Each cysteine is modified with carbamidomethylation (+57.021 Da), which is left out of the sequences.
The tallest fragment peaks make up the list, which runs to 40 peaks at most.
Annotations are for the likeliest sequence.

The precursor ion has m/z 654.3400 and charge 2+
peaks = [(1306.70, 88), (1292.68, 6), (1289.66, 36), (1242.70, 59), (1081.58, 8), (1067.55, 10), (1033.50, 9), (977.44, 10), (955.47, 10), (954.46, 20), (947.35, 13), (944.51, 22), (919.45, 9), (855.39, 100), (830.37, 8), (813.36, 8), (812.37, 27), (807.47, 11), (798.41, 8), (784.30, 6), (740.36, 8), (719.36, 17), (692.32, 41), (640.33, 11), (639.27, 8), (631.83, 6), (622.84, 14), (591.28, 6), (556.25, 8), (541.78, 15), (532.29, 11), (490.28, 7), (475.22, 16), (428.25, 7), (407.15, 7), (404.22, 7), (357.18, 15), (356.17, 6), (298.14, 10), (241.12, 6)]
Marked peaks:
812.37 → b7-H2O
944.51 → y8
532.29 → y9-H2O 2+
807.47 → y7
977.44 → b8
830.37 → b7
1081.58 → y9
ID: EPHHTLDFLAK
Probability: 90%
Mods: none
Molecular formula: C60H90N16O17
Monoisotopic mass: 1306.6670 Da
Error: -1.2 ppm
Intensity explained: 14%
Residues whose order the peaks leave open: E1-P2, T5-D7, L9-K11

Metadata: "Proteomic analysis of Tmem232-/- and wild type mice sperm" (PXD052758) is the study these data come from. The sample was sourced from Mus musculus. Sample conditions: material: sperm from caudal epididymis; time: 8 weeks old; multiplexed genotypes: Tmem232 knockout and wild type. enzyme=trypsin. Instrument of acquisition: timsTOF Pro. Fragments with a clear isotope pattern were recalculated as singly charged ions.